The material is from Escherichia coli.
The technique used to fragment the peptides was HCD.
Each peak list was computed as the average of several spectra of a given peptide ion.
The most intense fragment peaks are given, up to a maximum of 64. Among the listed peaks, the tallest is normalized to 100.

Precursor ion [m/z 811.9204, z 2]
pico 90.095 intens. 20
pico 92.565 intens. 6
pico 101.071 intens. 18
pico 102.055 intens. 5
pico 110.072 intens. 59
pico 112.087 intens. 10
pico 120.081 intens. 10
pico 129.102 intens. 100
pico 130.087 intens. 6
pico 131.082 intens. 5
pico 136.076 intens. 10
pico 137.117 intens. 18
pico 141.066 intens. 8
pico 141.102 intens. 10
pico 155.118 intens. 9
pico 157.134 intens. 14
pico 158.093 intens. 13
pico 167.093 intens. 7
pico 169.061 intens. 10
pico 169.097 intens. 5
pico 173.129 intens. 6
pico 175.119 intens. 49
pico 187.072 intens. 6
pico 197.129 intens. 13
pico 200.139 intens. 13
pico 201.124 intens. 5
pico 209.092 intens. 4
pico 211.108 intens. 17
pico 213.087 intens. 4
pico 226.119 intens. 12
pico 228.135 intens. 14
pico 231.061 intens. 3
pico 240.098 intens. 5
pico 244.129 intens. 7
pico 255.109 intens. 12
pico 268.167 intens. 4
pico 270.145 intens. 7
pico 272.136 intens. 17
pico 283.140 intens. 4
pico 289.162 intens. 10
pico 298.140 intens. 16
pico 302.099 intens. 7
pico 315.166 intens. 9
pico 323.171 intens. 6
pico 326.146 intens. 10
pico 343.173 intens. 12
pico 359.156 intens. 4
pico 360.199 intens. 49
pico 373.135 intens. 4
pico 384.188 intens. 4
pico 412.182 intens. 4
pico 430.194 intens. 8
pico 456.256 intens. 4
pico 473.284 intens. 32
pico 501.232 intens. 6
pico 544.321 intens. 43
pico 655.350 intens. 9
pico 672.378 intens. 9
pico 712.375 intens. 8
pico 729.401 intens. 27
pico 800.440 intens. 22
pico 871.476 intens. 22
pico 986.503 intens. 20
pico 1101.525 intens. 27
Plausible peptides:
- INSAK(+8.01)DDAAGQAIANR (prob. 99%)
Modifications: a heavy SILAC label on K5 | Calculated monoisotopic mass: 1621.8263 Da | Bond coverage: 13 of 15 | Source protein: Flagellin (fliC, P04949) | Taxon: Escherichia coli | Stretches of unproven order: I1-N2, A4-K5
Fragment assignments:
ion	m/z
Q immonium	101.071
R-NH3 immonium	112.087
y(1)-NH3	158.093
y(1)	175.119
int. DA	187.072
a(2)	200.139
b(2)-NH3	211.108
b(2)	228.135
int. DD	231.061
y(2)-NH3	272.136
y(2)	289.162
b(3)-NH3	298.140
int. DDA	302.099
b(3)	315.166
y(3)-NH3	343.173
y(3)	360.199
int. DDAA	373.135
y(4)-NH3	456.256
y(4)	473.284
y(5)	544.321
y(6)-NH3	655.350
y(6)	672.378
y(7)-NH3	712.375
y(7)	729.401
y(8)	800.440
y(9)	871.476
y(10)	986.503
y(11)	1101.525